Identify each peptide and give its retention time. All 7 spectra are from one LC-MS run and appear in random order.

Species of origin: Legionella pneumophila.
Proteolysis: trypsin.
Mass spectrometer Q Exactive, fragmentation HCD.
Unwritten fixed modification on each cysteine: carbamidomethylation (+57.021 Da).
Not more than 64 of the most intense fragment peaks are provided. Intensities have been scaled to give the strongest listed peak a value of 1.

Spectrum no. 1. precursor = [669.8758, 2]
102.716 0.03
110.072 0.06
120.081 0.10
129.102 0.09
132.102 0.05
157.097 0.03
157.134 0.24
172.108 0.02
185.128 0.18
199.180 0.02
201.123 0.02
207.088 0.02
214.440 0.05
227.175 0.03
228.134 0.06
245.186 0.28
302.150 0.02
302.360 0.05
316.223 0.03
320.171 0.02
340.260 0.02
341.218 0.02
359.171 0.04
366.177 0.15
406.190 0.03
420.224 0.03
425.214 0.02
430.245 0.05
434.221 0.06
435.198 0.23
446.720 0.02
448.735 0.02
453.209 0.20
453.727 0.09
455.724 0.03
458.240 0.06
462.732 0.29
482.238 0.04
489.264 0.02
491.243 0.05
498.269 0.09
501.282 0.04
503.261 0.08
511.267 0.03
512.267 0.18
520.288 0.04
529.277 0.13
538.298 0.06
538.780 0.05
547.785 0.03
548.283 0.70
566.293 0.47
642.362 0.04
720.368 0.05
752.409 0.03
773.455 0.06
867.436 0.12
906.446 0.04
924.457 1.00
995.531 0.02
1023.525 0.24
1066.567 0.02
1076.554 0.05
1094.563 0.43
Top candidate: DLHSIPGFGVAIL
Confidence: secure, 99%
Peak assignments: y1 132.102, y2 245.186, y3 316.223, y8 773.455, b3 366.177, b4 453.209, b5 566.293, b7 720.368, b8 867.436, b8(2+) 434.221, b9 924.457, b9(2+) 462.732, b10 1023.525, b10(2+) 512.267, b11 1094.563, b11(2+) 547.785, y2-H2O 227.175, b4-H2O 435.198, b5-H2O 548.283, b8-H2O(2+) 425.214, b9-H2O 906.446, b9-H2O(2+) 453.727, b10-H2O(2+) 503.261, b11-H2O 1076.554, b11-H2O(2+) 538.780, a2 201.123, a5 538.298, a10 995.531, a11 1066.567, int(GV-CO) 129.102, int(GV) 157.097, int(AI-CO) 157.134, int(AI) 185.128, int(GVA) 228.134, int(PGF) 302.150, int(GVAI) 341.218, int(PGFG) 359.171, int(PGFGV) 458.240, int(PGFGVA) 529.277, imm(H) 110.072, imm(F) 120.081
RT (min): 50.2

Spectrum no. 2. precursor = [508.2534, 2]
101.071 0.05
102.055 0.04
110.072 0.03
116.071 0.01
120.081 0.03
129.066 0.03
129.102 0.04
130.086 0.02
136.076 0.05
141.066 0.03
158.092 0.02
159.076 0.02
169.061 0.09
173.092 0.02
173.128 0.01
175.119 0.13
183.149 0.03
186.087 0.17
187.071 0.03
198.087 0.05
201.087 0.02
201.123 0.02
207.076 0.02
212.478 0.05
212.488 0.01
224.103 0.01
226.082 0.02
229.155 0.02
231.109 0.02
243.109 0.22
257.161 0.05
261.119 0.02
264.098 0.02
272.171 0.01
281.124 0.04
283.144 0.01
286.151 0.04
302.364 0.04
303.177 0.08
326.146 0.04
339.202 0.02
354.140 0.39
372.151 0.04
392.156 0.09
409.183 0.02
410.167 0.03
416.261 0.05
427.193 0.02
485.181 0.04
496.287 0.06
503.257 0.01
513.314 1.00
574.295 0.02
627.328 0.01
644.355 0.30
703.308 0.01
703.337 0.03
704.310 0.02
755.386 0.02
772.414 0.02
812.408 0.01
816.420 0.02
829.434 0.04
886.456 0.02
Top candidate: EGGQMPIQR
Confidence: secure, 99%
Peak assignments: y1 175.119, y2 303.177, y3 416.261, y4 513.314, y4(2+) 257.161, y5 644.355, y6 772.414, y7 829.434, y8 886.456, b2 187.071, b4 372.151, y1-NH3 158.092, y2-NH3 286.151, y4-NH3 496.287, y5-NH3 627.328, y6-NH3 755.386, y7-NH3 812.408, b2-H2O 169.061, b3-H2O 226.082, b4-H2O 354.140, b5-H2O 485.181, a1 102.055, a2 159.076, int(GQ) 186.087, int(GGQ) 243.109, int(PIQ) 339.202, imm(Q) 101.071
RT (min): 13.2

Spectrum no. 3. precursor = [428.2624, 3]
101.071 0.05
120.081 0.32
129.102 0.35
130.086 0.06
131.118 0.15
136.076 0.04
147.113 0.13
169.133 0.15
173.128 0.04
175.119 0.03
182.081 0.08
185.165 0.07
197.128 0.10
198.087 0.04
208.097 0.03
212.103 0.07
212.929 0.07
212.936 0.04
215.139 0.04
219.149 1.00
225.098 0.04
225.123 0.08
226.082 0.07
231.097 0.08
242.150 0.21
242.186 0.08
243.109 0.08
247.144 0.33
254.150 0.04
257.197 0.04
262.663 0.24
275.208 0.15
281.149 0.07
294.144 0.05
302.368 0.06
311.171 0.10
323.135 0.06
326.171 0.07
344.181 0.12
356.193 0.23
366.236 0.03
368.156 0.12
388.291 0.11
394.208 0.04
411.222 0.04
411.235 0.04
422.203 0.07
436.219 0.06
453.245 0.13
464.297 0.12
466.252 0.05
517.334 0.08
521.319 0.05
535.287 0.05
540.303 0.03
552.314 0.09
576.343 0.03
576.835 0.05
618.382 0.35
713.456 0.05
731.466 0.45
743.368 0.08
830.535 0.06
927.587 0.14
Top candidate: IQNPVLTEIKK
Confidence: secure, 99%
Peak assignments: y1 147.113, y2 275.208, y3 388.291, y4 517.334, y5 618.382, y6 731.466, y6(2+) 366.236, y7 830.535, y8 927.587, y8(2+) 464.297, y9(2+) 521.319, b2 242.150, b3 356.193, b4 453.245, b5 552.314, y1-H2O 129.102, y1-NH3 130.086, y2-H2O 257.197, y6-H2O 713.456, y10-H2O(2+) 576.343, y10-NH3(2+) 576.835, b2-NH3 225.123, b4-NH3 436.219, b5-NH3 535.287, int(NPV) 311.171, int(LTE-H2O) 326.171, int(LTE) 344.181, int(PVLTE) 540.303, imm(Q) 101.071
RT (min): 22.7

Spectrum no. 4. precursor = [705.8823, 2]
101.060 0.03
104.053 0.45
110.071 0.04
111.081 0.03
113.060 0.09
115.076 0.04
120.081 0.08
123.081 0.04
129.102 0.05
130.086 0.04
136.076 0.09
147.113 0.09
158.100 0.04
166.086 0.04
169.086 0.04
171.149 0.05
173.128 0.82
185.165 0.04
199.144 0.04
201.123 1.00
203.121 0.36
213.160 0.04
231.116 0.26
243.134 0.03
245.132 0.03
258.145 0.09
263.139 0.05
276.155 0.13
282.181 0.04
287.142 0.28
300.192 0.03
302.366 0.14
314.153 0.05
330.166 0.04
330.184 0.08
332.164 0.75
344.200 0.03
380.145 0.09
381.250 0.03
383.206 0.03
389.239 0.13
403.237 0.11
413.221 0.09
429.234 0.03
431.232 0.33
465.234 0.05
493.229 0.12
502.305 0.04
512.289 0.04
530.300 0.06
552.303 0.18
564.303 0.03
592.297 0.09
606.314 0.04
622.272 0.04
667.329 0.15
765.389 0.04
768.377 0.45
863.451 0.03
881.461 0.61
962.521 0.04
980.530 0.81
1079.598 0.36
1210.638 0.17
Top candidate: SLMVVLTDYIEK
Confidence: secure, 99%
Peak assignments: y1 147.113, y2 276.155, y3 389.239, y4 552.303, y5 667.329, y6 768.377, y7 881.461, y8 980.530, y9 1079.598, y10 1210.638, b2 201.123, b3 332.164, b4 431.232, b5 530.300, y1-H2O 129.102, y1-NH3 130.086, y2-H2O 258.145, y7-H2O 863.451, y8-H2O 962.521, b3-H2O 314.153, b4-H2O 413.221, b5-H2O 512.289, a2 173.128, a4 403.237, a5 502.305, int(VV-CO) 171.149, int(VL-CO) 185.165, int(VV) 199.144, int(MV-CO) 203.121, int(VL) 213.160, int(MV) 231.116, int(IE) 243.134, int(LM) 245.132, int(LTD) 330.166, int(MVV) 330.184, int(LMV) 344.200, int(TDY) 380.145, int(VLTD) 429.234, int(LTDY) 493.229, imm(M) 104.053, imm(Y) 136.076
RT (min): 49.0

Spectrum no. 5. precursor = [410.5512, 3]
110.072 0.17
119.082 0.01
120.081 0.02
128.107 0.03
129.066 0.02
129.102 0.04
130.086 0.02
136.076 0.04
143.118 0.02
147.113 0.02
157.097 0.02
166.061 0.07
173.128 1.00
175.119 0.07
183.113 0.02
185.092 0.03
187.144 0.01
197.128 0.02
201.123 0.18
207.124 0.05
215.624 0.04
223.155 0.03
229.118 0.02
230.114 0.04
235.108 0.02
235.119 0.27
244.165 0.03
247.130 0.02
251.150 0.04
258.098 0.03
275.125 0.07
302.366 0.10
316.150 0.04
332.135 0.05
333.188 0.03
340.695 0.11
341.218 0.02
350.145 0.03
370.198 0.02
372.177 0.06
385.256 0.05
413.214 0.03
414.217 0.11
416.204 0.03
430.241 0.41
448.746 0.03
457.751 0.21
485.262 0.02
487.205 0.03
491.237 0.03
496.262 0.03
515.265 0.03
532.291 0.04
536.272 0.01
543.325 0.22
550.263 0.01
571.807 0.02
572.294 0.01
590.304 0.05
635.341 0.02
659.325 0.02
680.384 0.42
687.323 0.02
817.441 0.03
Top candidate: SLDPHHLPSAR
Confidence: secure, 99%
Peak assignments: y1 175.119, y3 333.188, y4 430.241, y4(2+) 215.624, y5 543.325, y6 680.384, y6(2+) 340.695, y7 817.441, y8(2+) 457.751, y9(2+) 515.265, y10(2+) 571.807, b2 201.123, b3 316.150, b5 550.263, b6 687.323, y4-NH3 413.214, y8-H2O(2+) 448.746, b2-H2O 183.113, a2 173.128, a6 659.325, int(PS-CO) 157.097, int(PS) 185.092, int(PH-CO) 207.124, int(HL-CO) 223.155, int(LD) 229.118, int(PH) 235.119, int(HH-CO) 247.130, int(HL) 251.150, int(HH) 275.125, int(DPH) 350.145, int(PHH) 372.177, int(PHHL) 485.262, int(DPHH) 487.205, imm(H) 110.072
RT (min): 13.7

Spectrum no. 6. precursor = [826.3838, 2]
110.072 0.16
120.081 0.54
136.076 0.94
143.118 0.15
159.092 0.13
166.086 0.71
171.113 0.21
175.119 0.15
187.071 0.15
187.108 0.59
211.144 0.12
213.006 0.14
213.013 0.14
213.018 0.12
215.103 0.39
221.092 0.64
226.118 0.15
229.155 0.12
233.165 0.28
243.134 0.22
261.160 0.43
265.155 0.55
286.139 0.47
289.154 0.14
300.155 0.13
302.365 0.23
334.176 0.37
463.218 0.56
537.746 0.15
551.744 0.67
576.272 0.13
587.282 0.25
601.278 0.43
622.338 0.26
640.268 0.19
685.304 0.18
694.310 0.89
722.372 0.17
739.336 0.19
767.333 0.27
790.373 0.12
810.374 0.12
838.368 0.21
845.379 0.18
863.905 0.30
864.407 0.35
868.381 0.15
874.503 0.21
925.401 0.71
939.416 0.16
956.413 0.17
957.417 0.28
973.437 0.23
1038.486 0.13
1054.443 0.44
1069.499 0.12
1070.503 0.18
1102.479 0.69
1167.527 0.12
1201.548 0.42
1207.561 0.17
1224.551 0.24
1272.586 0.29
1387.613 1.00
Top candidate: YGLESASHQEVADVF
Confidence: secure, 99%
Peak assignments: y1 166.086, y2 265.155, b2 221.092, b3 334.176, b4 463.218, b8 845.379, b9 973.437, b10 1102.479, b10(2+) 551.744, b11 1201.548, b11(2+) 601.278, b12 1272.586, b13 1387.613, b13(2+) 694.310, b9-NH3 956.413, b13-H2O(2+) 685.304, int(GL-CO) 143.118, int(GL) 171.113, int(AD) 187.071, int(DV-CO) 187.108, int(DV) 215.103, int(LE) 243.134, int(VAD) 286.139, int(GLE) 300.155, imm(H) 110.072, imm(F) 120.081, imm(Y) 136.076
RT (min): 34.5

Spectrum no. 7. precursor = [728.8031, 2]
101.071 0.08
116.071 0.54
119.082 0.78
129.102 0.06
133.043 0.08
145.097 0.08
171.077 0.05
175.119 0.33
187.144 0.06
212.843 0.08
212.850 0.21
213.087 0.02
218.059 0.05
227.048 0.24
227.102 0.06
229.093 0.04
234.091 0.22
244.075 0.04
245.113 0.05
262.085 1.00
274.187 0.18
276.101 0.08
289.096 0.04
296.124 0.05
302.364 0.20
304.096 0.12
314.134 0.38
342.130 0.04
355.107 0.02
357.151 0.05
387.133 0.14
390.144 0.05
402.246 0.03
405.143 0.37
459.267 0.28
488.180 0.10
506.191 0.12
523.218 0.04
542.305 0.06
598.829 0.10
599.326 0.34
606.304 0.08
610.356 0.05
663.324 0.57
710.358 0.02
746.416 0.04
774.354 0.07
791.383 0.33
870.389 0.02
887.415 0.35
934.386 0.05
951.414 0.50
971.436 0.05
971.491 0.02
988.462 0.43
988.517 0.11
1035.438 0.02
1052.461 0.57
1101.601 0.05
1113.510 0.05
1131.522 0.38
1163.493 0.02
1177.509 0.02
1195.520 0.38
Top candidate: TCE(+14.02)TCQGM(+15.99)GQVR
Confidence: probable, 90%
Peak assignments: y1 175.119, y2 274.187, y3 402.246, y4 459.267, y5 606.304, y6 663.324, y7 791.383, y8 951.414, y9 1052.461, y10 1195.520, b2 262.085, b3 405.143, b4 506.191, y5-CH4SO 542.305, y6-CH4SO 599.326, y7-NH3 774.354, y8-CH4SO 887.415, y8-NH3 934.386, y9-CH4SO 988.462, y9-NH3 1035.438, y10-CH4SO 1131.522, y10-H2O 1177.509, b2-H2O 244.075, b3-H2O 387.133, b4-H2O 488.180, a2 234.091, int(E(+14.02)T-H2O) 227.102, int(E(+14.02)T) 245.113, int(CE(+14.02)-CO) 276.101, int(CQ) 289.096, int(CE(+14.02)) 304.096, int(TCQ) 390.144, imm(Q) 101.071, imm(C(cam)) 133.043
RT (min): 9.3